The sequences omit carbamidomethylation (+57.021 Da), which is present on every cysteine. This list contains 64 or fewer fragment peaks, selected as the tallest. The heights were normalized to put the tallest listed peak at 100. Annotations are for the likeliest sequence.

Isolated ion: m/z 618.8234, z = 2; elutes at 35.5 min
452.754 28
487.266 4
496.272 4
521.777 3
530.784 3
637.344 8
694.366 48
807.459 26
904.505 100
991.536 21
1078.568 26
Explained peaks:
637.344  y_4
694.366  y_5 +G
904.505  y_7 +PL
452.754  y_7^2
991.536  y_8 +S
496.272  y_8^2
1078.568  y_9 +S
487.266  y_8-H2O^2
530.784  y_9-H2O^2
Likeliest peptide: ASSSPLGWYIR
Confidence in the match: 0.99
Monoisotopic mass: 1235.6299 Da
Precursor error: +1.9 ppm
Bond coverage: 5 of 10
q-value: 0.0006
Order not shown by the fragments: A1-S2, P5-L6, W8-R11

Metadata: Sample from Arabidopsis thaliana. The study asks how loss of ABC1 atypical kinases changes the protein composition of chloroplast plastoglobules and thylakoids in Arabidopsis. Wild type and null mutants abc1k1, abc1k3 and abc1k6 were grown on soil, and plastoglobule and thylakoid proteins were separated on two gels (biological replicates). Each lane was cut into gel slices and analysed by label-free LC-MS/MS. Sample conditions: strain: Col-0; time: 2.5 weeks growth; medium: soil, 16 hour photoperiod. Proteins were cut into peptides with trypsin. Instrument | Q Exactive.